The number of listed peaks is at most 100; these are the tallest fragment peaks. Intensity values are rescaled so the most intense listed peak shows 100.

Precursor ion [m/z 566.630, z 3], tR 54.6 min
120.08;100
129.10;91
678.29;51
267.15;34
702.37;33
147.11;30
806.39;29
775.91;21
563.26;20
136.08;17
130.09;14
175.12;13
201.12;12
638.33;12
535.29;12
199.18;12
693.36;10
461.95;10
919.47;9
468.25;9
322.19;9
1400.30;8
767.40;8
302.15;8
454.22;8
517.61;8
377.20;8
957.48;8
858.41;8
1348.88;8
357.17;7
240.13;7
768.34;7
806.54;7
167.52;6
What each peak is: 120.08: Imm-F, 129.10: y1-H2O, 130.09: y1-NH3, 147.11: y1, 267.15: a2, 377.20: y3, 563.26: y5, 638.33: y11²⁺, 678.29: y6, 693.36: y12-H2O²⁺, 702.37: y12²⁺, 775.91: y13²⁺, 806.39: y7, 919.47: y8
Suggested sequence: FFKENLLKN[Deamidated]GETEK (high, 99%)
Elemental formula: C77H120N18O25; Theoretical neutral mass: 1696.8672 Da; Explained intensity: 70%; Bond coverage: 9 of 13; Species: Bacillus atrophaeus; Precursor neutral mass: 1696.868 Da; Residues whose order the peaks leave open: E4-L6, G10-E11, T12-E13

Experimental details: The sample originates from Bacillus atrophaeus ATCC 9372. Conditions of this sample: strain: ATCC 9372; material: spores; extract: SDS-PAGE single band, trypsin digest. Enzymatic digestion was performed using trypsin. Analysis was carried out on Q Exactive HF.